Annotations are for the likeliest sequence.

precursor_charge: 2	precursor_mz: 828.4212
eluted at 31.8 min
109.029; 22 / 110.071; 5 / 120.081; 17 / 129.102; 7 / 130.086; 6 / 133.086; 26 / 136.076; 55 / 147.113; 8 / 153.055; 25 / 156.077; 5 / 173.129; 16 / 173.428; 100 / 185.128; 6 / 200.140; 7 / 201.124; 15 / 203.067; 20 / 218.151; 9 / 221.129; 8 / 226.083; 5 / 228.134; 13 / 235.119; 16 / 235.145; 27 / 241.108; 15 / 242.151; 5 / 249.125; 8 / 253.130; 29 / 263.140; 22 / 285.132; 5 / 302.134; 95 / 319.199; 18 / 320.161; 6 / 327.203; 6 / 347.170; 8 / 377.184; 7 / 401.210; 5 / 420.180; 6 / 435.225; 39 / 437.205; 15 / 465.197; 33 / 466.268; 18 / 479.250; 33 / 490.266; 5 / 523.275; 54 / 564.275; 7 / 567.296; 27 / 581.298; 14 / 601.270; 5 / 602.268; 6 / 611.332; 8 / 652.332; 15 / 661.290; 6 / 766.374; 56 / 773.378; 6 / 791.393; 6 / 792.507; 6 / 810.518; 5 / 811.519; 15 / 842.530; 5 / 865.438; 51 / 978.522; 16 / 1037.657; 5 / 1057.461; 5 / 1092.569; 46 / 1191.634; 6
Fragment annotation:
mz,ion
147.113,y1 +K
218.151,y2 +A
319.199,y3 +T
466.268,y4 +F
581.298,y5 +D
652.332,y6 +A
766.374,y7 +N
865.438,y8 +V
978.522,y9 +L
1092.569,y10 +N
1191.634,y11 +V
203.067,b2 +SD
302.134,b3 +V
465.197,b4 +Y
564.275,b5 +V
791.393,b7 +NL
129.102,y1-18
130.086,y1-17
200.140,y2-18
201.124,y2-17
661.290,b6-17
773.378,b7-18
437.205,a4
221.129,internal-FT-28
228.134,internal-NL
235.145,internal-VY-28
249.125,internal-FT
263.140,internal-VY
320.161,internal-FTA
327.203,internal-VNL
377.184,internal-YVN
490.266,internal-YVNL
120.081,immonium F
136.076,immonium Y
Suggested sequence: SDVYVNLVNADFTAK, probability 99%
Modified residues: none | Monoisotopic mass: 1654.8203 Da | Explained intensity: 56% | Bond coverage: 13 of 14 | Precursor neutral mass: 1654.828 Da | Specificity: one end was not made by the enzyme | Order not shown by the fragments: S1-D2

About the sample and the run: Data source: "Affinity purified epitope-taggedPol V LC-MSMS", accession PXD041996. The sample material stems from Arabidopsis thaliana. Proteolytic enzyme: trypsin. The peptide ions were fragmented by HCD; the mass spectrometer was Q Exactive.